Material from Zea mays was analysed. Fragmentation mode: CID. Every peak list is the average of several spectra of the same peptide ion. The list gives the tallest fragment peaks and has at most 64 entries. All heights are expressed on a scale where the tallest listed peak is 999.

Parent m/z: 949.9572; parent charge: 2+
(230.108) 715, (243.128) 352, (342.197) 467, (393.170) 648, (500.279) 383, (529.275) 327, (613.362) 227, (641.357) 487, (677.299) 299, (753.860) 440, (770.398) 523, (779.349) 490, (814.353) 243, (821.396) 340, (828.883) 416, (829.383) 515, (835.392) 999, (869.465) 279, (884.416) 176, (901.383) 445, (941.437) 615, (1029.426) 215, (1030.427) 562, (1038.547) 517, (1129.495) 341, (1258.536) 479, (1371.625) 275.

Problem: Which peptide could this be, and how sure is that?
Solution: LEVWLEVESHHFYPN, very high, 99%

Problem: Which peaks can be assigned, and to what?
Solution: y2 (230.108), b2 (243.128), b3 (342.197), y3 (393.170), a5 (613.362), b5 (641.357), y5 (677.299), b12 2+ (753.860), b6 (770.398), y12 2+ (779.349), y6 (814.353), y13 2+ (828.883), y13 2+ M+1 (829.383), b13 2+ (835.392), b7 (869.465), y7 (901.383), parent-NH3 2+ (941.437), y8 (1030.427), y9 (1129.495), y10 (1258.536), y11 (1371.625)

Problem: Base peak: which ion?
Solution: m/z 835.392, ion b13 2+, the first 13 residues (LEVWLEVESHHFY), charge 2+.

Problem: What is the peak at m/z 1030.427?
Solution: Assignment for m/z 1030.427: y8, i.e. the last 8 residues (ESHHFYPN), charge 1+.

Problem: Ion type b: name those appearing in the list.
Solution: b2, b3, b5, b6, b7, b12 and b13.